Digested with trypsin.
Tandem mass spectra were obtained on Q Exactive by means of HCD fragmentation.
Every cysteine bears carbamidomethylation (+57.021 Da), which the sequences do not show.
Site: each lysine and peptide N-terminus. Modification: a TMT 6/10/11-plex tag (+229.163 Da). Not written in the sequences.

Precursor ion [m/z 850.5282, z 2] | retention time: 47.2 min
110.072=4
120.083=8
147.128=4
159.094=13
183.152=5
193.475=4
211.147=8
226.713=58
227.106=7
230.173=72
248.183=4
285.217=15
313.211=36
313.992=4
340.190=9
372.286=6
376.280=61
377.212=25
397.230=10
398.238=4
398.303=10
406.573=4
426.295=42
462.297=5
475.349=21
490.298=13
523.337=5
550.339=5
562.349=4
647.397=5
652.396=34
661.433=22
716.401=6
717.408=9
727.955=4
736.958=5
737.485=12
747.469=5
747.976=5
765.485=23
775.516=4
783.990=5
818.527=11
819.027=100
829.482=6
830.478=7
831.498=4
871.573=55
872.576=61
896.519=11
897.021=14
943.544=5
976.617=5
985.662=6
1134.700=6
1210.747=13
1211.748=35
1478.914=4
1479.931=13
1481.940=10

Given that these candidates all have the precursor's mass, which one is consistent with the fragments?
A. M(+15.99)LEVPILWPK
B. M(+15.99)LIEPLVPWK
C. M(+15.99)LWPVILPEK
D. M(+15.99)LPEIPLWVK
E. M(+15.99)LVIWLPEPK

Candidate D: M(+15.99)LPEIPLWVK. Matched b and y ions stand at 4 for A, 7 for B, 4 for C, 9 for D and 4 for E.

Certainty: secure, 99%
Annotation: 159.094: immonium W, 230.173: whole tag, 340.190: internal LPE, 376.280: y1, 377.212: b1, 397.230: internal PLW, 398.238: internal PLW isotope, 426.295: b2-CH4SO, 462.297: a2, 475.349: y2, 490.298: b2, 550.339: internal PEIPL, 652.396: b4-CH4SO, 661.433: y3, 716.401: b4, 765.485: b5-CH4SO, 818.527: prec-CH4SO^2, 829.482: b5, 871.573: y5, 872.576: y5 isotope, 1210.747: y8